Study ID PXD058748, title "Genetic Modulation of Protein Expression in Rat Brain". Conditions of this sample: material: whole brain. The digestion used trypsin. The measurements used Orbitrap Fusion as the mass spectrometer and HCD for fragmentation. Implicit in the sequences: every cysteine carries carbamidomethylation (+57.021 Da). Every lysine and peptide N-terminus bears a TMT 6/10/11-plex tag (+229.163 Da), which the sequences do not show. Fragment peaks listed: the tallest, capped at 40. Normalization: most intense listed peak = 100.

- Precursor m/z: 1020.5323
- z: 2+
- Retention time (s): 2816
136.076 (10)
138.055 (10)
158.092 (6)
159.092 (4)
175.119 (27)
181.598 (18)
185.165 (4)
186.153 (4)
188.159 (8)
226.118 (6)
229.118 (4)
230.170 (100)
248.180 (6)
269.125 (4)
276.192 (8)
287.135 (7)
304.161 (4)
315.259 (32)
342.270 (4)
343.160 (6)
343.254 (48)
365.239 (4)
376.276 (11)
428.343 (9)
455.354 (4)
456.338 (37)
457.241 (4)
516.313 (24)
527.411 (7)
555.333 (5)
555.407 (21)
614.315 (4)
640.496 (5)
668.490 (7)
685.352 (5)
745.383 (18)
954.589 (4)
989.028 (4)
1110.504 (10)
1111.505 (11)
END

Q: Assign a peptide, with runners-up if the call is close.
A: IIVIM[+15.9949]DSYDNDLVER
Probability: 0.99

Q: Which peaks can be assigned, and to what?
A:
136.076 imm Y
158.092 y1-NH3
175.119 y1
229.118 internal DL
230.170 cleaved tag
287.135 y2-NH3
304.161 y2
315.259 a1
343.160 internal NDL
343.254 b1
428.343 a2
456.338 b2
516.313 y4
527.411 a3
555.407 b3
614.315 y5-NH3
640.496 a4
668.490 b4
745.383 y6
1110.504 y9
1111.505 y9 13C

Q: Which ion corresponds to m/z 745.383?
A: The ion y6 accounts for m/z 745.383: the last 6 residues (NDLVER), charge 1+.

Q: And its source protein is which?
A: Long-chain-fatty-acid--CoA ligase 1 (Acsl1, P18163), residues 224 to 238.

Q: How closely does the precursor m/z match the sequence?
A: Expected m/z 1020.5297; deviation +2.6 ppm.

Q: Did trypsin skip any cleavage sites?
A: No missed sites.